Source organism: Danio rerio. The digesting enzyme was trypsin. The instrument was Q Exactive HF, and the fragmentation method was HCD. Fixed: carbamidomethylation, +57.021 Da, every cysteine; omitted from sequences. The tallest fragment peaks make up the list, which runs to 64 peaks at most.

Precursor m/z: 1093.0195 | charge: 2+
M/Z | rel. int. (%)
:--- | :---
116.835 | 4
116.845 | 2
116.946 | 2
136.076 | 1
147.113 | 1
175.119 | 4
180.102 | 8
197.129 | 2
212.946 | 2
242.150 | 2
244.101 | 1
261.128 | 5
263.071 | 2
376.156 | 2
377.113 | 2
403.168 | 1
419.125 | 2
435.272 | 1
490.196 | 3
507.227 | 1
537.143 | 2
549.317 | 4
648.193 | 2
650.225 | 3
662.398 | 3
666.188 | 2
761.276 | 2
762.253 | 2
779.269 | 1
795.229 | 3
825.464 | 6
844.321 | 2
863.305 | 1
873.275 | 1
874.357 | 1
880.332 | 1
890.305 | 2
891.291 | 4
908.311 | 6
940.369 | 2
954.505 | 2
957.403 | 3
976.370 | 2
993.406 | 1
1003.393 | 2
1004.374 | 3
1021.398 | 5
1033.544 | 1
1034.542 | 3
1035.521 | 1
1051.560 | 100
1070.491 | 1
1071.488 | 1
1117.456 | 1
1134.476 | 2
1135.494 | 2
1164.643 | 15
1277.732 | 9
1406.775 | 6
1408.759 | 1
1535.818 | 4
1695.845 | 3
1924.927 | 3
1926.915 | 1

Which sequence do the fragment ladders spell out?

Given a precursor m/z of 1093.0195 and a charge of 2+, the neutral mass equals 2184.024 Da.

y series, read from the C-terminus, beginning at water plus a proton (19.018):
y1 175.119: +156.101 = R
y3 435.272: +260.153 = a gap (could be F + L/I, in either order)
y4 549.317: +114.045 = N
y5 662.398: +113.081 = L/I
y6 825.464: +163.066 = Y
y7 954.505: +129.041 = E
y8 1051.560: +97.055 = P
y9 1164.643: +113.083 = L/I
y10 1277.732: +113.089 = L/I
y11 1406.775: +129.043 = E
y12 1535.818: +129.043 = E
y13 1695.845: +160.027 = C(+57.02)
y15 1924.927: +229.082 = a gap (could be D + N, in either order)
Going from the last y ion to the whole peptide (MH+): 260.10 = a gap (could be L/I + M(+15.99), or P + Y, in either order)

b series, read from the N-terminus, starting from a proton (1.007):
b2 261.128: +260.121 = a gap (could be L/I + M(+15.99), or P + Y, in either order)
b3 376.156: +115.028 = D
b4 490.196: +114.040 = N
b5 650.225: +160.029 = C(+57.02)
b6 779.269: +129.044 = E
b7 908.311: +129.042 = E
b8 1021.398: +113.087 = L/I
b9 1134.476: +113.078 = L/I

Putting the steps together: {260.121}DNCEELLPEYLN{260.153}R. This is not a full sequence. Mass does not tell L from I, so L stands for either.

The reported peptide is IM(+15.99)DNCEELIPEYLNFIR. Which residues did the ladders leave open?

The gap of 260.121 is IM(+15.99), calculated 260.119.
The gap of 260.153 is FI, calculated 260.152.
Whole peptide: calculated 2184.023 Da, measured 2184.024.

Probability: 99%
Marked peaks: y8 (1051.560), y9 (1164.643), y10 (1277.732), y11 (1406.775), y6 (825.464), b7 (908.311), b8 (1021.398), b2 (261.128), y1 (175.119), b7-NH3 (891.291), y12 (1535.818), y4 (549.317), y15 (1924.927), y5 (662.398), b8-NH3 (1004.374), b4 (490.196), y8-NH3 (1034.542), b8-CH4SO (957.403), y13 (1695.845), b5 (650.225), b3 (376.156), b9 (1134.476), internal M(+15.99)D (263.071), internal M(+15.99)DN (377.113), internal M(+15.99)DNC (537.143), y7 (954.505), b8-H2O (1003.393), b7-H2O (890.305), b7-CH4SO (844.321), internal CEE (419.125), b6-NH3 (762.253), b2-CH4SO (197.129), b9-CH4SO 13C (1071.488), b6 (779.269), y8-H2O (1033.544), y3 (435.272), immonium Y (136.076), b9-CH4SO (1070.491), a8 (993.406), b9-NH3 (1117.456)